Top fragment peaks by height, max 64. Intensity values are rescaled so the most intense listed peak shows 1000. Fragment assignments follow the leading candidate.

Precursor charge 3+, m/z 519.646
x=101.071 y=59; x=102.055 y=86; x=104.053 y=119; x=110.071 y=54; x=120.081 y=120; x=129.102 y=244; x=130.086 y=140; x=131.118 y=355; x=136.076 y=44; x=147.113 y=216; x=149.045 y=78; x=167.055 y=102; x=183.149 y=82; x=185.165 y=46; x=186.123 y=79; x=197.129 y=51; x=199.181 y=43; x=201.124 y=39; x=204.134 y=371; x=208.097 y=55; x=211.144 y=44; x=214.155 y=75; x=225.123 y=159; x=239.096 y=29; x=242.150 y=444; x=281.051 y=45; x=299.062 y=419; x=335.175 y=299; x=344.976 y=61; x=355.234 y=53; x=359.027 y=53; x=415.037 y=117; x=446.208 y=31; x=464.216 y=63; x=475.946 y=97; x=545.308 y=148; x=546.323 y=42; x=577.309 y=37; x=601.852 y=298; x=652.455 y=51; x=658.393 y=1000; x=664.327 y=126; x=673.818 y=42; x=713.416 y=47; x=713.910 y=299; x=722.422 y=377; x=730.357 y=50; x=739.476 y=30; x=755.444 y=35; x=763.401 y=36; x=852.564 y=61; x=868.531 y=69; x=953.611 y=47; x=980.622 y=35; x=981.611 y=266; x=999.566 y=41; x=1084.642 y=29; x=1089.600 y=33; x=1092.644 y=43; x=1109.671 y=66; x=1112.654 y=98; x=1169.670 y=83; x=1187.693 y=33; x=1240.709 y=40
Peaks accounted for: 101.071 = Imm-Q; 102.055 = Imm-E; 104.053 = Imm-M; 129.102 = y1-H2O; 130.086 = y1-NH3; 147.113 = y1; 186.123 = y2-H2O; 201.124 = internal SL; 204.134 = y2; 214.155 = a2; 225.123 = b2-NH3; 242.150 = b2; 335.175 = y3; 355.234 = b3; 446.208 = y4-H2O; 464.216 = y4; 545.308 = y10^2; 601.852 = y11^2; 658.393 = y12^2; 664.327 = y6; 713.416 = y13-H2O^2; 713.910 = y13-NH3^2; 722.422 = y13^2; 763.401 = y7; 980.622 = b9; 1089.600 = y10
Candidates, best first:
1) IQLLGRLVSLEMGK (confidence 0.99)
PTMs: none
Monoisotopic mass: 1555.9120 Da
Explained intensity: 61%
Cleavages seen: 11 of 13
Measured neutral mass: 1555.916 Da

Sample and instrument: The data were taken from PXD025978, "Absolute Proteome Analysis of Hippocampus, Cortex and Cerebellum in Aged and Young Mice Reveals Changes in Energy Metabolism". The biological source of the sample is Mus musculus. The peptides result from digestion with trypsin. For these measurements the instrument was Q Exactive HF and fragmentation was done by HCD.